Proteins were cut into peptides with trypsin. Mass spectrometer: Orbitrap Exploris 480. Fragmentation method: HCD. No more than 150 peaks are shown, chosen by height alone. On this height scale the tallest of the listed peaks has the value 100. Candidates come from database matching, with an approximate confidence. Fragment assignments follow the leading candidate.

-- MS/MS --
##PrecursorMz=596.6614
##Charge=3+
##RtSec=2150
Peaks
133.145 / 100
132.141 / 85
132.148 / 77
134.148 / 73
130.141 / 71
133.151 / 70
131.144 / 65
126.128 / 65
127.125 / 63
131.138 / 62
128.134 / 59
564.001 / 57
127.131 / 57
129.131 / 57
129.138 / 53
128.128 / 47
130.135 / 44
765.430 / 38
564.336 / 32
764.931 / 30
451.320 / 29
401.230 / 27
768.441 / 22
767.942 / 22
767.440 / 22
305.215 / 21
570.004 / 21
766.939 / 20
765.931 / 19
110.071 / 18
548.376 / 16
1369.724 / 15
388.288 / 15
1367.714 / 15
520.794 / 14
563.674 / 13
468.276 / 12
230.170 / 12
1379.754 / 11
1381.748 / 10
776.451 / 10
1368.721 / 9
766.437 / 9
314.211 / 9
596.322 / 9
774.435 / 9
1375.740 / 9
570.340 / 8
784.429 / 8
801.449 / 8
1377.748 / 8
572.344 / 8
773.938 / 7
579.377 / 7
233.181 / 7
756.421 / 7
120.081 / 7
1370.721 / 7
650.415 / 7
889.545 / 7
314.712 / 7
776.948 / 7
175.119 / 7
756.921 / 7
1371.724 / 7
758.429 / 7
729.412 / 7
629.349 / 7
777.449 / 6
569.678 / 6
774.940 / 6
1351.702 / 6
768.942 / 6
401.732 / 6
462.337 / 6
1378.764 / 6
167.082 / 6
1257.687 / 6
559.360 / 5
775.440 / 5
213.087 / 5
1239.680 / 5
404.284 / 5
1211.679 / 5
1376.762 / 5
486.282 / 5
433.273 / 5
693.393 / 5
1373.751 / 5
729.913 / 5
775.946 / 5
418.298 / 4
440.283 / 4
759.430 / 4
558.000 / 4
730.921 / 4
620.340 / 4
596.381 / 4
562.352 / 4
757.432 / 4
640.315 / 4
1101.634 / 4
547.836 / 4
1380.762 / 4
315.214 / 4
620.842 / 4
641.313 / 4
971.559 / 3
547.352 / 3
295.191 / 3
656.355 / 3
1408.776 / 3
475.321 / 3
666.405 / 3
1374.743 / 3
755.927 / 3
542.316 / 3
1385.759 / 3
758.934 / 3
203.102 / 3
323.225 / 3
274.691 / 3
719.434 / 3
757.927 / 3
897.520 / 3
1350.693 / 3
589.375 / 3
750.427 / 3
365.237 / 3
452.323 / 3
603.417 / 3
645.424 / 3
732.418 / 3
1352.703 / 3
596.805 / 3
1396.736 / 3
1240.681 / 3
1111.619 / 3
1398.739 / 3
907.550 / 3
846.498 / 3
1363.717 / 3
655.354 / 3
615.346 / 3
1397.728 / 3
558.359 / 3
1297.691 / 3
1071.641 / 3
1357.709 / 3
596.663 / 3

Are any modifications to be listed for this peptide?
Yes, as follows: a TMTpro tag on the N-terminus, phosphorylation on S7 and a TMTpro tag on K10.

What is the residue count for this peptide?
It has 10 residues.

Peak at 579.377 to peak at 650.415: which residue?
The interval measures 71.038 and matches alanine (A), residue mass 71.037.

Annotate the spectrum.
451.320 y1+ +K[+304.2071], 579.377 y2+ +Q, 650.415 y3+ +A, 433.273 b1+ +[+304.2071]-Q, 589.375 b2+ +R, 295.191 b2++, 801.449 b4+ +PD, 401.230 b4++, 971.559 b6+ +LG, 486.282 b6++, 562.352 y2-NH3+, 719.434 y4-H3PO4+, 776.451 y5-H3PO4+, 889.545 y6-H3PO4+, 572.344 b2-NH3+, 784.429 b4-NH3+, 520.794 b7-H3PO4++, 1111.619 b8-H3PO4+, 1239.680 b9-H3PO4+, 620.340 b9-H3PO4++, 564.001 p-H3PO4+++, 596.663 p+++, 305.215 whole tag, 126.128 reporter ion, 127.125 reporter ion, 127.131 reporter ion, 128.128 reporter ion, 128.134 reporter ion, 129.131 reporter ion, 129.138 reporter ion, 130.135 reporter ion, 130.141 reporter ion, 131.138 reporter ion, 131.144 reporter ion, 132.141 reporter ion, 132.148 reporter ion, 133.145 reporter ion, 133.151 reporter ion, 134.148 reporter ion, 401.732 b4++ isotope, 452.323 y1+ isotope, 564.336 p-H3PO4+++ isotope, 620.842 b9-H3PO4++ isotope, 777.449 y5-H3PO4+ isotope, 1240.681 b9-H3PO4+ isotope

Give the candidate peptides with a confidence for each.
#1 [+304.2071]-QRPDLGS[+79.9663]AQK[+304.2071]	99%

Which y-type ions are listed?
y1, y2 and y3.

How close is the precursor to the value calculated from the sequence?
The computed m/z is 596.6602; the error is therefore +2.0 ppm.

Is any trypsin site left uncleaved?
No missed sites.

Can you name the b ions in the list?
b1, b2, b4 and b6.